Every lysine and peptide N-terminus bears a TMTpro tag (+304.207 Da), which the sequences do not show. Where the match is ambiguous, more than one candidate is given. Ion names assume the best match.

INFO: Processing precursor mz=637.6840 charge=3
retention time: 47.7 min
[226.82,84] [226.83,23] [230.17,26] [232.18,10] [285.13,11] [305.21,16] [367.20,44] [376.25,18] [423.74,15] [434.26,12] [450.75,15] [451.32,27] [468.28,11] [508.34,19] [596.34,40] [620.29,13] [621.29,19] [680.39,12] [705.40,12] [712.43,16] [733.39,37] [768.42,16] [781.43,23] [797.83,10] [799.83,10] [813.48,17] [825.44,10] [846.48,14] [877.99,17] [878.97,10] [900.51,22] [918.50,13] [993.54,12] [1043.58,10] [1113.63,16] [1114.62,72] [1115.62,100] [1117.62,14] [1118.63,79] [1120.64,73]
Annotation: 451.32 y1 +K | 680.39 y3 +ND | 781.43 y4 +T | 918.50 y5 +H | 468.28 b1 +Y | 596.34 b3 +GA | 733.39 b4 +H | 367.20 b4++ | 846.48 b5 +I | 423.74 b5++ | 993.54 b6 +F | 450.75 y5-H2O++ | 705.40 a4 | 305.21 tag ion
Best hit: YGAHIFHTNDK
Confidence in the match: 99%
Modifications: only the fixed ones | Molecular formula: C75[13C]14H133N19[15N]4O23 | Precursor error: +0.3 ppm | Explained intensity: 28% | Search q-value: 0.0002 | Measured neutral mass: 1910.030 Da
Looks chimeric with: ASTGFGK [z=2] - 508.34 y2 | 712.43 y4 | 768.42 b5 | 813.48 y5 | 825.44 b6 | 900.51 y6

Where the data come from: Proteins were digested with trypsin. MS/MS acquired on Orbitrap Fusion Lumos.